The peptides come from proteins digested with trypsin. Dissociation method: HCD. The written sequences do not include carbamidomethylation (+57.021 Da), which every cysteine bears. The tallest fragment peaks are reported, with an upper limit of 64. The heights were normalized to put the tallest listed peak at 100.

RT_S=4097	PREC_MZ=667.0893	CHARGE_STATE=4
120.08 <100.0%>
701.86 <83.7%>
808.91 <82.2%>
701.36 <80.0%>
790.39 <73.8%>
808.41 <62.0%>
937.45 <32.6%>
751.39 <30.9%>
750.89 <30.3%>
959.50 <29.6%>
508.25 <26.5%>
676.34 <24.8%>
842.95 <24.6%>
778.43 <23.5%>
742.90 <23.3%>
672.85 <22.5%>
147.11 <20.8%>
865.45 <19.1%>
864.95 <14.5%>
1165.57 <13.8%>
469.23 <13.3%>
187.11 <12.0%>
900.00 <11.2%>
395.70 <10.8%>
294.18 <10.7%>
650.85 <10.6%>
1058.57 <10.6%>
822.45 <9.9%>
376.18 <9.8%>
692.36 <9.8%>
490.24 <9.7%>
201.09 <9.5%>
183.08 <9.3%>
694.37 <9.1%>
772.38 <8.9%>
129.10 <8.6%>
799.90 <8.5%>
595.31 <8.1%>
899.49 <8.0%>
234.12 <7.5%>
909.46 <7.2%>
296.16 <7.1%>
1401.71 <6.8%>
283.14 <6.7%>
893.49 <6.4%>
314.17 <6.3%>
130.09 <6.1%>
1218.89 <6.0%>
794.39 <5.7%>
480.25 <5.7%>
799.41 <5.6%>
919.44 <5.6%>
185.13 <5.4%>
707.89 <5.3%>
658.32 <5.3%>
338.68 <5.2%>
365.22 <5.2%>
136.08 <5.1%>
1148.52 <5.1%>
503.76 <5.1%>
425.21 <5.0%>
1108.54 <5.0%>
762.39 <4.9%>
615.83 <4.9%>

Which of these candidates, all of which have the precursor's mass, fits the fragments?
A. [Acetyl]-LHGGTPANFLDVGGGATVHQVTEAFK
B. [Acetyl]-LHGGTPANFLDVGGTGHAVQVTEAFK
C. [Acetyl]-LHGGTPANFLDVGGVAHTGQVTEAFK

Best fit: A

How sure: secure
Assignments:
  120.08 imm(F)
  129.10 y_1-H2O+
  130.09 y_1-NH3+
  147.11 y_1+
  183.08 int(EA-H2O)
  201.09 int(EA)
  283.14 int(PAN)
  294.18 y_2+
  338.68 b_7++
  365.22 y_3+
  395.70 b_8++
  469.23 b_9++
  480.25 y_8++
  490.24 b_5-H2O+
  508.25 b_5+
  595.31 y_5+
  615.83 y_11++
  658.32 int(PANFLD)
  672.85 y_13++
  676.34 b_7+
  692.36 y_14-H2O++
  694.37 y_6+
  701.36 y_14++
  701.86 y_14++ iso1
  750.89 y_15++
  751.39 y_15++ iso1
  762.39 a_8+
  772.38 b_8-H2O+
  790.39 b_8+
  799.41 y_16-H2O++
  799.90 y_16-NH3++
  808.41 y_16++
  808.91 y_16++ iso1
  822.45 y_7+
  864.95 y_17++
  865.45 y_17++ iso1
  909.46 a_9+
  919.44 b_9-H2O+
  937.45 b_9+
  959.50 y_8+
  1058.57 y_9+
  1148.52 b_11-NH3+
  1165.57 b_11+
  1401.71 y_14+